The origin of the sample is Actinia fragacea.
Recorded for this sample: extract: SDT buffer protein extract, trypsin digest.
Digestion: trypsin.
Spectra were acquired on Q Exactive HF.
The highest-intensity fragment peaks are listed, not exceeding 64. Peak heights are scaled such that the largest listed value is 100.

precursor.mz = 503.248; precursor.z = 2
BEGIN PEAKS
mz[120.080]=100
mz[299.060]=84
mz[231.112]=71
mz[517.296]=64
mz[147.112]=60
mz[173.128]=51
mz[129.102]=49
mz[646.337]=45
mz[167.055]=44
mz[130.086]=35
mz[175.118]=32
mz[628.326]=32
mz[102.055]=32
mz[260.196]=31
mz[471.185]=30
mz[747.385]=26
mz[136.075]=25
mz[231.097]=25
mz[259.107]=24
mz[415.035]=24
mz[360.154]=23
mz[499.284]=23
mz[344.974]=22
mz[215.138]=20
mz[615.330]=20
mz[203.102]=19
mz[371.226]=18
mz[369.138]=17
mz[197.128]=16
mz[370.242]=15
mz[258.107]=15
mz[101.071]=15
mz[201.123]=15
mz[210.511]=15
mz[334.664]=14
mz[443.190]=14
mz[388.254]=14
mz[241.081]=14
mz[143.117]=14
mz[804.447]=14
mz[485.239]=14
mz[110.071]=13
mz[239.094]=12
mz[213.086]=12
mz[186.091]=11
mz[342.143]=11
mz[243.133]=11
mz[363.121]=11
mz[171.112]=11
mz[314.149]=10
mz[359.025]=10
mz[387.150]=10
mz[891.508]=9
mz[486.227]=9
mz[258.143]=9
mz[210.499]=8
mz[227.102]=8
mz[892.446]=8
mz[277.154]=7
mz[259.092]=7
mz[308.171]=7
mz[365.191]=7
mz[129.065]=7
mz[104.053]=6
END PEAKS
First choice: (pyro)-QFTEEQLK (prob. 99%)
Formula: C45H68N10O16
Explained intensity: 58%
Backbone bonds with an ion: 6 of 7
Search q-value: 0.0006
Protein: Myophilin-like isoform X1 (LOC116302598, A0A6P8IMJ4)
Position in protein: 157-164
Observed mass: 1004.481 Da
Peaks accounted for: 101.07 (Imm-Q), 102.06 (Imm-E), 120.08 (Imm-F), 129.10 (y1-H2O), 130.09 (y1-NH3), 147.11 (y1), 203.10 (internal-TE-CO), 213.09 (internal-TE-H2O), 231.10 (internal-TE), 231.11 (a2), 241.08 (internal-EE-H2O), 258.11 (internal-EQ), 259.09 (internal-EE), 259.11 (b2), 260.20 (y2), 342.14 (b3-H2O), 360.15 (b3), 365.19 (y6-H2O 2+), 369.14 (internal-EEQ-H2O), 370.24 (y3-H2O), 371.23 (y3-NH3), 387.15 (internal-EEQ), 388.25 (y3), 471.19 (b4-H2O), 499.28 (y4-H2O), 517.30 (y4), 628.33 (y5-H2O), 646.34 (y5), 747.39 (y6)